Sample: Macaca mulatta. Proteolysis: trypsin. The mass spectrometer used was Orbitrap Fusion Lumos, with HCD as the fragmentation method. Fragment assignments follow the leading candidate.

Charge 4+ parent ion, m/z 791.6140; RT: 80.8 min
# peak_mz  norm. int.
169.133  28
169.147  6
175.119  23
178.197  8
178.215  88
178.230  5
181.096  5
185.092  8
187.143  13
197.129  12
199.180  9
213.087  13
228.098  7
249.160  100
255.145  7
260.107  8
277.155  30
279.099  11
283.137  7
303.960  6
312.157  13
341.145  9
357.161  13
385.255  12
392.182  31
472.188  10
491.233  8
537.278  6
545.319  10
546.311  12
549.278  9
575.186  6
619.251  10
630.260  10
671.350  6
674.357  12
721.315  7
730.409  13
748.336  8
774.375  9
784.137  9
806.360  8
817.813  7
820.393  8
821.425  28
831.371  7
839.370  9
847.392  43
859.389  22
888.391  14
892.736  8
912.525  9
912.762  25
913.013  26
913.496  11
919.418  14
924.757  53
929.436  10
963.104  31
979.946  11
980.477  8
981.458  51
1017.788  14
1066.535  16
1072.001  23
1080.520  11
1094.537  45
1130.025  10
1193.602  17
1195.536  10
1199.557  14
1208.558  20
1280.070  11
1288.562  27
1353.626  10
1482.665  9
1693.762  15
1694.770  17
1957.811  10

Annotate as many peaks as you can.
175.119 y1, 545.319 y4, 674.357 y5, 821.425 y6, 981.458 y7, 491.233 y7 2+, 1094.537 y8, 1193.602 y9, 1353.626 y10, 1482.665 y11, 1693.762 y13, 847.392 y13 2+, 1072.001 y17 2+, 1208.558 y20 2+, 1288.562 y21 2+, 859.389 y21 3+, 924.757 y23 3+, 963.104 y24 3+, 277.155 b2, 392.182 b3, 748.336 b6, 1199.557 y20-H2O 2+, 1280.070 y21-NH3 2+, 888.391 b8-H2O, 249.160 a2, 169.133 int(PV-CO), 185.092 int(DP-CO), 197.129 int(PV), 213.087 int(DP), 260.107 int(VC[+57.0215]), 279.099 int(YD), 312.157 int(DPV), 341.145 int(PNE), 357.161 int(PVC[+57.0215]), 472.188 int(DPVC[+57.0215]), 1694.770 y13 iso1

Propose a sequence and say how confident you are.
1. IYDPVC[+57.0215]GTDGKTYPNEC[+57.0215]VLC[+57.0215]FENQKR - very high, 99%

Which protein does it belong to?
Kazal-like domain-containing protein (EGK_16991, A0A8J8XZX8), residues 42 to 67.

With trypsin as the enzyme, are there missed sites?
n = 2; after K11 and K25.

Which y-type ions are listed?
y1, y4, y5, y6, y7, y8, y9, y10, y11, y13, y17, y20, y21, y23 and y24.

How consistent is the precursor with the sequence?
Theoretical m/z = 791.6125, thus error = +1.9 ppm.